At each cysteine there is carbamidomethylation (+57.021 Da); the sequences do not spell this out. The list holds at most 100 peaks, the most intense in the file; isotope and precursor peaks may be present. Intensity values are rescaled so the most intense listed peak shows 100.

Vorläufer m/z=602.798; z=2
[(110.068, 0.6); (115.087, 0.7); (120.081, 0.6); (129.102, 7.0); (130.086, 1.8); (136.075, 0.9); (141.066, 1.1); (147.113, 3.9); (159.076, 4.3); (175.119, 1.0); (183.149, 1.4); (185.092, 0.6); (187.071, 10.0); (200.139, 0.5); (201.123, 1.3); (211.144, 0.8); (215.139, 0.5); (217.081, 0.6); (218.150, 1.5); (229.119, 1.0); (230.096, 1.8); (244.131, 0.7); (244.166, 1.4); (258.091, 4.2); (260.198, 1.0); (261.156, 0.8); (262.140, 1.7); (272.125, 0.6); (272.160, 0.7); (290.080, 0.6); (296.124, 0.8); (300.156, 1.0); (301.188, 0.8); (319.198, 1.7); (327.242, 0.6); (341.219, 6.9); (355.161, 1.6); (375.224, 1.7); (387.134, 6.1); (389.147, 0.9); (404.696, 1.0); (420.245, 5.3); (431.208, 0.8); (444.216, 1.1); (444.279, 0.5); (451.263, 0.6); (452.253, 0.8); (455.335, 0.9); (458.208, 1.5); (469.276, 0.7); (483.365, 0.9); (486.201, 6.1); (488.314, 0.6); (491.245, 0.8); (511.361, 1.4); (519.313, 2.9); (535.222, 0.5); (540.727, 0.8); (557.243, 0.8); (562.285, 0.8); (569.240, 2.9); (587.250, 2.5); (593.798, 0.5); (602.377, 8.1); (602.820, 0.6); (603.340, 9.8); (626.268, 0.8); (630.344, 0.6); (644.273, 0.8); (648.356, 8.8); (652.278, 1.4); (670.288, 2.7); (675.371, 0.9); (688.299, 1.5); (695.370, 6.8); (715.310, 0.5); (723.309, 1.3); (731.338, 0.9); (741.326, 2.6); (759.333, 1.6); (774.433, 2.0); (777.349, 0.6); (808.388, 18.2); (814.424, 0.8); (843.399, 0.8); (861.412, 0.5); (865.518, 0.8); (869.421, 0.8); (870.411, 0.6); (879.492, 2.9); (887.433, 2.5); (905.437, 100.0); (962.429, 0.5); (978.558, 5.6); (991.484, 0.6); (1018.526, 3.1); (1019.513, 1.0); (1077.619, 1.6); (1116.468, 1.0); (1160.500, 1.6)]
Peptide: GEIPCEVTTAK
Posterior probability: 0.99
PTMs: only the fixed ones | Formula: C50H85N13O19S | Theoretical neutral mass: 1203.5805 Da | Share of listed intensity explained: 67% | Source protein: Oligomycin sensitivity conferral protein (g.11618, A0A1B6EK86) | Neutral mass: 1203.581 Da | Stretches of unproven order: G1-E2
Explained peaks: y8 905.437, y7 808.388, b2 187.071, y6 648.356, y1-18 129.102, internal PCEV 486.201, internal PCE 387.134, y4 420.245, a2 159.076, internal PC 258.091, y1 147.113, y9 1018.526, y5 519.313, y8-18 887.433, internal PCEVT 587.250, internal PC-28 230.096, y1-17 130.086, y3 319.198, internal PCEVTT 688.299, y2 218.150, internal IP-28 183.149, y2-17 201.123, y8-18(2+) 444.216, b3 300.156, y7(2+) 404.696, internal EV 229.119, internal CEV 389.147, y3-18 301.188, internal IP 211.144, b5 557.243, a3 272.160, y6-18 630.344, internal CE 290.080, y2-18 200.139, precursor-18(2+) 593.798

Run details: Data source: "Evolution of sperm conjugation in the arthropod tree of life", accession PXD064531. Recorded for this sample: organism: Cuerna striata; material: spermatostyles (pooled from several males); extract: SDS-PAGE gel slice, in-gel tryptic digest; fraction: gel slice 2. Protein digestion was performed with trypsin. Instrument of acquisition: Orbitrap Fusion Lumos.